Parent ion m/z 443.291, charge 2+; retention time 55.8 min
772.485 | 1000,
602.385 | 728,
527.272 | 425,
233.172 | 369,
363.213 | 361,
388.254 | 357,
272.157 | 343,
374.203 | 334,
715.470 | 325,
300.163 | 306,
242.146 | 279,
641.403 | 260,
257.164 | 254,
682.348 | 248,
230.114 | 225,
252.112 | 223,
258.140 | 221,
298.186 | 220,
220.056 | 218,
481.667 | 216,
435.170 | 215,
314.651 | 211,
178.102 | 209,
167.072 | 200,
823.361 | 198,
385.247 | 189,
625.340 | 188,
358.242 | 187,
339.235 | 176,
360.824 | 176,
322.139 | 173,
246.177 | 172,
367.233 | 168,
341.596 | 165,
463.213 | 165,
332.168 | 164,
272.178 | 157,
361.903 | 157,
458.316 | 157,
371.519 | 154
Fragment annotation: y3 at 388.25 | y5 at 602.39 | y6 at 715.47 | y6^2+ at 358.24 | y7 at 772.49 | b4 at 385.25 | y2-17 at 258.14 | b4-18 at 367.23
Sequence: LGLTLLQK (0.99)
Modifications: none
Formula: C41H76N10O11
Calculated mass: 884.5695 Da
Cleavages seen: 5 of 7
From protein: Lactoylglutathione lyase (Glo1, Q6P7Q4)
Observed mass: 884.567 Da
Peptide ends: one end was not made by the enzyme

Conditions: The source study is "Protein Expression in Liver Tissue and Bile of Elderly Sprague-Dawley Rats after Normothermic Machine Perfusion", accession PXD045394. The biological material was derived from Rattus norvegicus. The sample: strain: Sprague-Dawley; material: liver tissue. The protease used was trypsin. Data were collected on impact II.